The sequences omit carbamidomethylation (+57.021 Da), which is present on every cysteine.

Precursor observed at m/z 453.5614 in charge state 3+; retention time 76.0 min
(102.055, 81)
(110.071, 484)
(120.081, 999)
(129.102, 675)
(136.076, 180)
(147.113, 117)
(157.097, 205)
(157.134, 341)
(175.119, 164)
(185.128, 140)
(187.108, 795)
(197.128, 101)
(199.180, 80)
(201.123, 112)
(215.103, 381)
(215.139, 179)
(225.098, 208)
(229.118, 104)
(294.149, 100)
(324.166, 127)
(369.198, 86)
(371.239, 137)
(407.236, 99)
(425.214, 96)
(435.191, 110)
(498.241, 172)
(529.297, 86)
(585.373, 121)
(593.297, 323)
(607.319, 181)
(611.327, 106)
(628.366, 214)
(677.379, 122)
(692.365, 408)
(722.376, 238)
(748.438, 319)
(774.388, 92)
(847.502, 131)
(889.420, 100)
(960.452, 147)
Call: GVEIADYIEGHR
Chance of being right: 99%
Alternative assignments: -
Mods: none; Chemical formula: C59H91N17O20; Precursor error: -0.2 ppm; Intensity explained: 28%; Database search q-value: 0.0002; From protein: Choline/ethanolamine kinase--aminoglycoside phosphotransferase (pRL120157, Q1M4V0); Location: 98-109; Observed mass: 1357.662 Da; Order taken from the database: G1-V2, E3-I4, G10-H11
Fragment ions:
102.055  imm E
110.071  imm H
129.102  a2
136.076  imm Y
157.097  b2
175.119  y1
369.198  y3
498.241  y4
611.327  y5
774.388  y6
889.420  y7
960.452  y8

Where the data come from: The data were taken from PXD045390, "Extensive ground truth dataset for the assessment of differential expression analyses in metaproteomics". Digestion enzyme: trypsin. The fragmentation method was HCD, and the measurements were made on Orbitrap Exploris 480.